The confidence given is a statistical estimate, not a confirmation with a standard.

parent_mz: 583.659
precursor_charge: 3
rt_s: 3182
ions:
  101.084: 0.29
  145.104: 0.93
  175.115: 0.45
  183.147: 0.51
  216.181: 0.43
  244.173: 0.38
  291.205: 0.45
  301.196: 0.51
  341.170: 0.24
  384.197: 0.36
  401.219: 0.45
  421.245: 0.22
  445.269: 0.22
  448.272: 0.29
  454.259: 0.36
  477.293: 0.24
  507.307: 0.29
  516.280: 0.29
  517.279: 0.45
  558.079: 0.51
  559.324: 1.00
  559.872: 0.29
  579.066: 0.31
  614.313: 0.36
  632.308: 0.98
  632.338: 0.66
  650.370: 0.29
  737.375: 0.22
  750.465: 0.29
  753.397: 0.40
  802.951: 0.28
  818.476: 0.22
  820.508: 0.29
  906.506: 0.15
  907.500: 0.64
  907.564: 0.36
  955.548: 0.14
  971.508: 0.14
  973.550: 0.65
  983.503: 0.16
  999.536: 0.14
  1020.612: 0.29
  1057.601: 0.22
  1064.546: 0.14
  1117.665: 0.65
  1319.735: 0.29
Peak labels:
| m/z | ion |
|---|---|
| 175.115 | y(1)+ |
| 401.219 | y(3)+ |
| 907.500 | y(6)+ |
| 454.259 | y(6)++ |
| 1020.612 | y(7)+ |
| 1117.665 | y(8)+ |
| 559.324 | y(8)++ |
| 753.397 | y(11)++ |
| 632.308 | b(4)+ |
| 614.313 | b(4)-H2O+ |
| 216.181 | a(1)+ |
| 507.307 | internal SFK[iTRAQ4plex] |
Candidates:
#1 [iTRAQ4plex]-VWSDPLSFK[iTRAQ4plex]PER: confident, 99%
Modifications: an iTRAQ 4-plex tag on the N-terminus and an iTRAQ 4-plex tag on K9
Chemical formula: C76[13C]6H125N19[15N]2O21
Intensity explained: 36%
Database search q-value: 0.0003
Observed mass: 1747.955 Da

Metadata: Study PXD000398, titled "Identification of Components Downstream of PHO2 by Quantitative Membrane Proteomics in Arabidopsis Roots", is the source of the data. Species sampled: Arabidopsis thaliana. The study searched for proteins downstream of the ubiquitin-conjugating enzyme PHO2 in Arabidopsis roots. It used iTRAQ-labelled quantitative membrane proteomics, comparing wild type and the pho2 mutant under two phosphate growth conditions, with SCX-fractionated replicate sets. Conditions of this sample: material: root; fraction: SCX fraction 48. The protein sample was treated with trypsin for digestion. MS instrument: TripleTOF 5600.